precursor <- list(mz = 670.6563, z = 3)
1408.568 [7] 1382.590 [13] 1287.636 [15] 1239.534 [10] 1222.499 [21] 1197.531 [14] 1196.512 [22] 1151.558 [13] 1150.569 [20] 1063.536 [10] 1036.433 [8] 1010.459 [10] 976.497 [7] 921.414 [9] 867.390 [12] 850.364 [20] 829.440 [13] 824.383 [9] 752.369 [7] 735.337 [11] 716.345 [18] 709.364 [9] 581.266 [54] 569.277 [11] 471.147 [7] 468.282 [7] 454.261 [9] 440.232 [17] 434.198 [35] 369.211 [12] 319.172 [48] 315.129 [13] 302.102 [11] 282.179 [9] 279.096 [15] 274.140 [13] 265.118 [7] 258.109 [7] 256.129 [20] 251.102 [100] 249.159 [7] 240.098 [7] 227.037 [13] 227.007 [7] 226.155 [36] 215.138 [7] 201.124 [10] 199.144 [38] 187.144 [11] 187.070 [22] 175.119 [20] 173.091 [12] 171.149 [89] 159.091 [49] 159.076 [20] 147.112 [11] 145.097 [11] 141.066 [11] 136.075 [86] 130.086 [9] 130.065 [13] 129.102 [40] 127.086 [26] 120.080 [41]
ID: unidentified
Neutral mass: 2008.947 Da

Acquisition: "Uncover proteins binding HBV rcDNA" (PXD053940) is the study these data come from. The specimen is from Homo sapiens. Sample details: strain: HepG2-NTCP-K7; material: cell extract; time: 5 min; extract: streptavidin bead pull-down, urea elution. Protease for the digest: trypsin. Acquired on Orbitrap Exploris 480 with HCD.